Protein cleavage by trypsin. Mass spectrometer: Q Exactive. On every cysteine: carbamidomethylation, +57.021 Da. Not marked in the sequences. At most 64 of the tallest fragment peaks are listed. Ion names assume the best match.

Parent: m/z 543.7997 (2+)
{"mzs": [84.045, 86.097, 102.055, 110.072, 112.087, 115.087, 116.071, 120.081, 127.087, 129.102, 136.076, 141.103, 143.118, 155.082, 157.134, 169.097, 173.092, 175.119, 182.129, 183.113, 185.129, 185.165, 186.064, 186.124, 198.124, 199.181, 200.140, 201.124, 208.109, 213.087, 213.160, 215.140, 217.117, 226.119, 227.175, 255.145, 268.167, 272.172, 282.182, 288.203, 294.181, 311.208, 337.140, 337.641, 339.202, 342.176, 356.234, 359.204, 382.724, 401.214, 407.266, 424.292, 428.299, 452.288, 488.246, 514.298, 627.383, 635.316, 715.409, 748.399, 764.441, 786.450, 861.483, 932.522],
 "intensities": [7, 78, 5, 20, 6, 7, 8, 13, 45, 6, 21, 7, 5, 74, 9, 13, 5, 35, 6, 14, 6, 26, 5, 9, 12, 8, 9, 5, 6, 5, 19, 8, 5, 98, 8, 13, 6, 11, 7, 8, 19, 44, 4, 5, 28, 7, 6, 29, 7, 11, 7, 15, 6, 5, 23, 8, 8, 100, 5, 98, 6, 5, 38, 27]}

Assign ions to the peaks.
y1 +R at 175.119; y2 +P at 272.172; y3 +S at 359.204; y4 +E at 488.246; y5 +F at 635.316; y6 +L at 748.399; y7 +L at 861.483; y8 +A at 932.522; b2 +GP at 155.082; b3 +A at 226.119; b4 +L at 339.202; b5 +L at 452.288; y2-17 at 255.145; y3-17 at 342.176; b3-18 at 208.109; a2 at 127.087; a3 at 198.124; a4 at 311.208; a5 at 424.292; PA-28 internal at 141.103; AL-28 internal at 157.134; PA internal at 169.097; AL internal at 185.129; LL-28 internal at 199.181; LL internal at 227.175; PAL internal at 282.182; imm E-18 at 84.045; imm L/I at 86.097; imm E at 102.055; imm R-17 at 112.087; imm F at 120.081

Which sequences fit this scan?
{"GPALLFESPR": 0.99}

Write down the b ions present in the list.
b2, b3, b4 and b5.